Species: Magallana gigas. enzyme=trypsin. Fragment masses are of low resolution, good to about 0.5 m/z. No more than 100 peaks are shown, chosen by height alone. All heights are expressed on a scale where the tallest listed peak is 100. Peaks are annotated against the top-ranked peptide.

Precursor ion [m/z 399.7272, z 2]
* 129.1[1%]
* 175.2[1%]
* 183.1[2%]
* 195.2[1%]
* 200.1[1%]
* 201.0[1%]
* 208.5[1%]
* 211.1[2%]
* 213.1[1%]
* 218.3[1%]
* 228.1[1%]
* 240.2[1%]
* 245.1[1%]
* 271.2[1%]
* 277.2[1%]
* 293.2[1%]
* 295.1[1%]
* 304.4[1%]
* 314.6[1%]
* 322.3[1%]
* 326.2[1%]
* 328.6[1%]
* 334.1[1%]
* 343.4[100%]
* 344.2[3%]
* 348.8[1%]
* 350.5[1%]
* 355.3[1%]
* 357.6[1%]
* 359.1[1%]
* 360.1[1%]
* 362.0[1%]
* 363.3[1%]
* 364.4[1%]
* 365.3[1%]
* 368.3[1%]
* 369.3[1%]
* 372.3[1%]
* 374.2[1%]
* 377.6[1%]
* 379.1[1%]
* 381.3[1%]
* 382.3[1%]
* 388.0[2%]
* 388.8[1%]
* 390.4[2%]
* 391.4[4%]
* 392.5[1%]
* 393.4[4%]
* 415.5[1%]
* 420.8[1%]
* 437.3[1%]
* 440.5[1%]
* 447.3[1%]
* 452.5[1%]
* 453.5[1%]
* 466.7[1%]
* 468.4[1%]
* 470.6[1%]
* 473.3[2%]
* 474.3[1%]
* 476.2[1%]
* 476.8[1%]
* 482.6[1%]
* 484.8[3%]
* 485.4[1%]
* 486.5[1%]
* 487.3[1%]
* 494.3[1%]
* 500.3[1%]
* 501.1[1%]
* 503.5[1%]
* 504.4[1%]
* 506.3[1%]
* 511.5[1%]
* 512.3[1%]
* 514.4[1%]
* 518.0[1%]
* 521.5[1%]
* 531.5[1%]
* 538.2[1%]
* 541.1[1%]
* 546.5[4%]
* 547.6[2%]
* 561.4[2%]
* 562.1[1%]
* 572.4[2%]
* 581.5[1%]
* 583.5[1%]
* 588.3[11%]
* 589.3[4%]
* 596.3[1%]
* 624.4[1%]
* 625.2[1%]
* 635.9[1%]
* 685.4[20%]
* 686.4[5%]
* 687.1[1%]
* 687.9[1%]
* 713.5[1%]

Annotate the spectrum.
183.1 (a2), 211.1 (b2), 343.4 (y6²⁺), 588.3 (y5), 589.3 (y5 13C), 685.4 (y6), 686.4 (y6 13C)

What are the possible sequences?
- IPDNAIR (confident)

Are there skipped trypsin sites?
Missed sites: 0.

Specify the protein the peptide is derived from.
Aldehyde dehydrogenase family 3 member B1 (CGI_10008945, K1R4K1), residues 187 to 193 (shared; other genes: 11).